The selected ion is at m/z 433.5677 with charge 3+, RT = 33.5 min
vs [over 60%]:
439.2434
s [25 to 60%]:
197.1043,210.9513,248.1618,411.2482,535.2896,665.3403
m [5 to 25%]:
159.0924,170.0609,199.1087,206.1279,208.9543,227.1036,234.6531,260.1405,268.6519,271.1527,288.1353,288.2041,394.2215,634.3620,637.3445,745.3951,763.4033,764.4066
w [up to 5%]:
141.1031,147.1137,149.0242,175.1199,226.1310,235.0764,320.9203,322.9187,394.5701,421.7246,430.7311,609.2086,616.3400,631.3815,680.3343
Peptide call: (+57.02)-GRPAPEVTWTK 70%; something else 30%
Observed mass: 1297.681 Da
Explained peaks:
y_1 147.1137
y_2 248.1618
y_4 535.2896
y_5 634.3620
y_6 763.4033
y_7^2 430.7311
b_2 271.1527
b_4 439.2434
b_5^2 268.6519
b_6 665.3403
b_7 764.4066
y_6-H2O 745.3951
y_7-H2O^2 421.7246
b_5-NH3^2 260.1405
a_4 411.2482
a_6 637.3445
int. PE-CO 199.1087
int. PE 227.1036
int. TW 288.1353
immonium W 159.0924

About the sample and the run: organism=Mus musculus. Recorded for this sample: material: soleus muscle fiber sarcoplasm, laser-microdissected; extract: tryptic digest. The protein sample was treated with trypsin for digestion. What were the spectra measured on? Q Exactive.